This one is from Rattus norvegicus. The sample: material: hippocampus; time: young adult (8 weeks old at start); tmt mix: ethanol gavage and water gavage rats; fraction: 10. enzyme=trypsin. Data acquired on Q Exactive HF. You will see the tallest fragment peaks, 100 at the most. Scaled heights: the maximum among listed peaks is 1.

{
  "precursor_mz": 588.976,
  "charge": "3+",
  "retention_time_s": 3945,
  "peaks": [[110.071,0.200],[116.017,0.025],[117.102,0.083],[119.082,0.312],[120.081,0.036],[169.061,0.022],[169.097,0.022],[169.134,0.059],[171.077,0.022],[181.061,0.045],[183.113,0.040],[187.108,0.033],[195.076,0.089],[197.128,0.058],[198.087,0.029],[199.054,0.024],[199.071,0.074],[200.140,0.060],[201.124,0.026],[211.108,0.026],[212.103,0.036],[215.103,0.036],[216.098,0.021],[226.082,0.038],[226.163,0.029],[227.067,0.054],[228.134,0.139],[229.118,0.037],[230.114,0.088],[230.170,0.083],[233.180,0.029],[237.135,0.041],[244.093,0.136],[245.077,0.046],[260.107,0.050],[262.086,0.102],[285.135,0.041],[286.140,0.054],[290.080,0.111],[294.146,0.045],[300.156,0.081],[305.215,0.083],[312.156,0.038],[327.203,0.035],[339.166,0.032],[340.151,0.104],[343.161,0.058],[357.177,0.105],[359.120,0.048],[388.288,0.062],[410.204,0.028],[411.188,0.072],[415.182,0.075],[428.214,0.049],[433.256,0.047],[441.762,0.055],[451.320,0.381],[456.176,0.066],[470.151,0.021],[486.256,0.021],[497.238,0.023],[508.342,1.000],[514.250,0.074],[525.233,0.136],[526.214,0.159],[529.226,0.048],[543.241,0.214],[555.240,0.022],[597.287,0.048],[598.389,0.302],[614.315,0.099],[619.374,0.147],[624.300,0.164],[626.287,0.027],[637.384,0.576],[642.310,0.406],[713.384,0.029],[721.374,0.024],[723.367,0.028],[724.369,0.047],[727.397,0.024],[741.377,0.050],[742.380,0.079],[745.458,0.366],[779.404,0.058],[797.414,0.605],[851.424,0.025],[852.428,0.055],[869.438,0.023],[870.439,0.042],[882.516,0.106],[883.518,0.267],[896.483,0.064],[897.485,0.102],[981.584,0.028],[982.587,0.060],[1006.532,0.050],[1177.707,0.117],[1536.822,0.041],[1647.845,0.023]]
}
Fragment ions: DV-CO internal = 187.11; VQ-CO internal = 200.14; DL-CO internal = 201.12; DV internal = 215.10; a2 = 216.10; b2-H2O = 226.08; y1 2+ = 226.16; b2-NH3 = 227.07; VQ internal = 228.13; DL internal = 229.12; b2 = 244.09; VC[+57.0215] internal = 260.11; C[+57.0215]E-CO internal = 262.09; ADV internal = 286.14; C[+57.0215]E internal = 290.08; DLA internal = 300.16; whole tag = 305.22; VVQ internal = 327.20; b3-H2O = 339.17; b3-NH3 = 340.15; b3 = 357.18; b4-H2O = 410.20; b4-NH3 = 411.19; DLAD internal = 415.18; b4 = 428.21; y1 = 451.32; y2 = 508.34; b5-H2O = 525.23; b5-NH3 = 526.21; b5 = 543.24; a6 = 614.32; y3-H2O = 619.37; b6-H2O = 624.30; y3 = 637.38; b6 = 642.31; a7 = 713.38; b7-H2O = 723.37; b7 = 741.38; y4-H2O = 779.40; y4 = 797.41; b8-H2O = 851.42; b8 = 869.44; y5 = 896.48; y6-H2O = 1006.53
Sequence: QDLADVVQVC[+57.0215]EGK[+304.2071], probability 0.99
PTMs: carbamidomethylation on C10 and a TMTpro tag on K13
Chemical formula: C68[13C]7H126N18[15N]2O26S
Monoisotopic mass: 1763.9048 Da
Intensity explained: 60%
Bonds covered: 11 of 12
Observed mass: 1763.906 Da